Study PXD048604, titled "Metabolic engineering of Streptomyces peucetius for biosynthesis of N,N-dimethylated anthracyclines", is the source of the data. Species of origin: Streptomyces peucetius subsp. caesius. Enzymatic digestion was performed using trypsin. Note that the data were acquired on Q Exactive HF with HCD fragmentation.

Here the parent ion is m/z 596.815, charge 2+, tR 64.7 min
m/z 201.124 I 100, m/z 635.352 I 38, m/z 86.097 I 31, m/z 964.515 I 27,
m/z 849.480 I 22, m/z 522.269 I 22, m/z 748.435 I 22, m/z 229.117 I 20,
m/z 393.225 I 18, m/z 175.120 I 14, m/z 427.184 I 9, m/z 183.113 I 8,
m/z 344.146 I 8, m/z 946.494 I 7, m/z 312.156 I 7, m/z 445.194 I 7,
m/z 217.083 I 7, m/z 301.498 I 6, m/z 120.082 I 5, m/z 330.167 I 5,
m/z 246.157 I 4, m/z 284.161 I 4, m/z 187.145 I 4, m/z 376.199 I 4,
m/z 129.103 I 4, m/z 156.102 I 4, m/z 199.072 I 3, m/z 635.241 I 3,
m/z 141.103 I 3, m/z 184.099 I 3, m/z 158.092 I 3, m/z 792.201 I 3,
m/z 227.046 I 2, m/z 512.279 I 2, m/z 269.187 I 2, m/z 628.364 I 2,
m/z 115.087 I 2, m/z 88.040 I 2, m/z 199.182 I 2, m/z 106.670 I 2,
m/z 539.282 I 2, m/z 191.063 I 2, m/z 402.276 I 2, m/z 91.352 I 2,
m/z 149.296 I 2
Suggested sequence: DLDTLLEFAR
Reliability: 99%
Lower-ranked matches: none found
Elemental formula: C53H85N13O18
Bonds covered: 8 of 9
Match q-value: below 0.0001
Organism: Streptomyces peucetius
Observed mass: 1191.615 Da
Explained peaks: 175.12 [y(1)]; 246.16 [y(2)]; 393.23 [y(3)]; 522.27 [y(4)]; 635.35 [y(5)]; 748.44 [y(6)]; 849.48 [y(7)]; 964.52 [y(8)]; 229.12 [b(2)]; 344.15 [b(3)]; 445.19 [b(4)]; 158.09 [y(1)-NH3]; 376.20 [y(3)-NH3]; 946.49 [y(8)-H2O]; 427.18 [b(4)-H2O]; 88.04 [a(1)]; 201.12 [a(2)]; 199.07 [internal DT-H2O]; 217.08 [internal DT]; 312.16 [internal LDT-H2O]; 330.17 [internal LDT]; 86.10 [L/I immonium]; 120.08 [F immonium]